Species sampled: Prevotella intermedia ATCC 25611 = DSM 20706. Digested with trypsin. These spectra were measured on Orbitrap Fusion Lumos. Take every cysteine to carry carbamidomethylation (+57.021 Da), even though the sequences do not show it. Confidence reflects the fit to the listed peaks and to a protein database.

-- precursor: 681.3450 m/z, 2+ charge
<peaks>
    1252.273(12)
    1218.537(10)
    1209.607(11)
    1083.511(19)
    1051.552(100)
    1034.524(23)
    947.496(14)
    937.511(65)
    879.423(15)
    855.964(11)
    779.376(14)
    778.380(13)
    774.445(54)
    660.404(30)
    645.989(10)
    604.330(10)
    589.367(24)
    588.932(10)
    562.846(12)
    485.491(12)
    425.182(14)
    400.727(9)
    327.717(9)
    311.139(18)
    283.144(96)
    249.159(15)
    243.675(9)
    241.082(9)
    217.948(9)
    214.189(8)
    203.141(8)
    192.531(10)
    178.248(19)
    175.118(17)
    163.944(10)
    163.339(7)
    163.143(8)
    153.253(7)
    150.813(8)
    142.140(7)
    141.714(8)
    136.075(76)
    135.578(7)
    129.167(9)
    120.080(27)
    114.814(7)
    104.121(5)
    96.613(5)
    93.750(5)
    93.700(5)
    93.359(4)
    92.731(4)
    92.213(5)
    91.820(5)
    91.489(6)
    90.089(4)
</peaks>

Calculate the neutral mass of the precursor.
Multiplying (m/z − 1.00728) by 2 gives a neutral mass of 1360.675 Da.

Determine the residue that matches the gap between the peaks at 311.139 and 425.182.
The spacing comes out at 114.043. That corresponds to asparagine (N), residue mass 114.043.

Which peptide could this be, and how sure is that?
YFNYNASTILR [99%]

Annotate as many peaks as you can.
{"175.118": "y1", "589.367": "y5", "660.404": "y6", "774.445": "y7", "937.511": "y8", "1051.552": "y9", "311.139": "b2", "425.182": "b3", "1034.524": "y9-NH3", "283.144": "a2", "120.080": "imm F", "136.075": "imm Y"}

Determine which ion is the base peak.
The peak at m/z 1051.552 is assigned to y9, which represents the last 9 residues (NYNASTILR), charge 1+.

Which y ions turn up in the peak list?
y1, y5, y6, y7, y8 and y9.

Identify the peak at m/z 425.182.
m/z 425.182 is labelled b3, which refers to the first 3 residues (YFN), charge 1+.